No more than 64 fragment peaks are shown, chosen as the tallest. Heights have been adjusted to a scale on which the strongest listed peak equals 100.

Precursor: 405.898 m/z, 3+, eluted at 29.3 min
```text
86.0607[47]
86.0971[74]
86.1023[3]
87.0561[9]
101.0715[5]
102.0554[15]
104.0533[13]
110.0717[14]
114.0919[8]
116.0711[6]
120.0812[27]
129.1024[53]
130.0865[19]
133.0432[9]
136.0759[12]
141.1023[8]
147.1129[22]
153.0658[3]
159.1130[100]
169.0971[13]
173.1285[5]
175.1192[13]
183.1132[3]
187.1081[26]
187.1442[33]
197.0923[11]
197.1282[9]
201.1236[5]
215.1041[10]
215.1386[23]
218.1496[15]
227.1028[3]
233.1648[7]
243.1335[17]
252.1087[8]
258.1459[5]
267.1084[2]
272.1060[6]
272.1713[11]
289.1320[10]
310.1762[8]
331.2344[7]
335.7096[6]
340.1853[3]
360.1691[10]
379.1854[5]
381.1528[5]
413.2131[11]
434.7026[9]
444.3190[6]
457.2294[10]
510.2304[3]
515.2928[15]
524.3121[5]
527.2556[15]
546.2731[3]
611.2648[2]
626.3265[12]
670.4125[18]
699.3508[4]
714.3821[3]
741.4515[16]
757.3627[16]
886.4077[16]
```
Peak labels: 147.1129 is y1 +K, 218.1496 is y2 +A, 331.2344 is y3 +L, 444.3190 is y4 +L, 670.4125 is y6 +PE, 335.7096 is y6++, 741.4515 is y7 +A, 515.2928 is y9++ +C(cam)K, 187.1081 is b2 +SV, 546.2731 is b5 +C(cam)KA, 129.1024 is y1-H2O, 130.0865 is y1-NH3, 201.1236 is y2-NH3, 169.0971 is b2-H2O, 159.1130 is a2, 340.1853 is int PEL, 360.1691 is int C(cam)KA, 524.3121 is int PELLA, 86.0971 is imm(L/I), 102.0554 is imm(E), 133.0432 is imm(C(cam))
Potential peptides:
- SVC(cam)KAPELLAK, 99%
Modifications: carbamidomethylation on C3
Formula: C53H94N14O16S
Monoisotopic mass: 1214.6693 Da
Precursor neutral mass: 1214.672 Da
Order not shown by the fragments: S1-V2, C3-K4, P6-E7

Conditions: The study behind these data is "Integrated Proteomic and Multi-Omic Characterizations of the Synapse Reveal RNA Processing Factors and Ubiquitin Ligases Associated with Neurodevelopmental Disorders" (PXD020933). The study covers Homo sapiens and Mus musculus. Recorded for this sample: strain: hiPSC-derived induced neurons; material: induced neurons; time: 3 weeks; extract: postsynaptic density fraction. The proteins were cleaved with trypsin. Instrument and fragmentation method: Q Exactive, HCD.